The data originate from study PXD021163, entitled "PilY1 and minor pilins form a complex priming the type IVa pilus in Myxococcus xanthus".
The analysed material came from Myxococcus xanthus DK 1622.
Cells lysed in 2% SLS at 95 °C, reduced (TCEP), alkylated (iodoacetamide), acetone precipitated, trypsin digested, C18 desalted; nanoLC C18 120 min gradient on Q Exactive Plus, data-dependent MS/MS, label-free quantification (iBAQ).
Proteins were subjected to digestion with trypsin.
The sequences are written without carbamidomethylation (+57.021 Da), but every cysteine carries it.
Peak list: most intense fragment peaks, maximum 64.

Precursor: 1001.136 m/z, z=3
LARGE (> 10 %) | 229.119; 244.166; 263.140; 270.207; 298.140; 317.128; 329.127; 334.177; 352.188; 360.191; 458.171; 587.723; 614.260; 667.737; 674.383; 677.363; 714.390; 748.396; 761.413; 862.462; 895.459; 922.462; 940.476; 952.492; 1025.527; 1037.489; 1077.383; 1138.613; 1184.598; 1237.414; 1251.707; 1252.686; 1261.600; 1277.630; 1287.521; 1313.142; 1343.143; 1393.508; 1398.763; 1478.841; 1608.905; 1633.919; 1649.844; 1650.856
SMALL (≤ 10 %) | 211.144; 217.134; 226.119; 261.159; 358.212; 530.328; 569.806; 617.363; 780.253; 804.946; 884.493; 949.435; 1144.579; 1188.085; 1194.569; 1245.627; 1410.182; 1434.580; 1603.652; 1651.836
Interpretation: GVCPAEWM[Oxidation]DSEDPLFILYTSGSTGKPK
Conf.: very strong, 99%
Alternatives: none close
Formula: C133H201N31O44S2 | Calculated mass: 3000.3885 Da | Share of listed intensity explained: 52% | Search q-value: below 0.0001 | From protein: Acetyl-coenzyme A synthetase (acsA, Q1D030) | Location: 245-271 | Observed mass: 3000.386 Da | Order taken from the database: G1-C3, P4-E6, W7-D12, P13-L14, T23-K25, P26-K27
Annotated peaks: [(211.144, "internal PL"), (244.166, "y2"), (261.159, "internal LF"), (298.140, "internal PAE"), (317.128, "b3"), (329.127, "internal CPA"), (358.212, "internal PLF"), (458.171, "internal CPAE"), (530.328, "y5"), (569.806, "y11++"), (614.260, "b6"), (617.363, "y6"), (674.383, "y7"), (761.413, "y8"), (804.946, "y15++"), (862.462, "y9"), (1025.527, "y10"), (1138.613, "y11"), (1194.569, "y21++"), (1251.707, "y12"), (1343.143, "y24++"), (1393.508, "b12"), (1398.763, "y13"), (1603.652, "b14"), (1608.905, "y15")]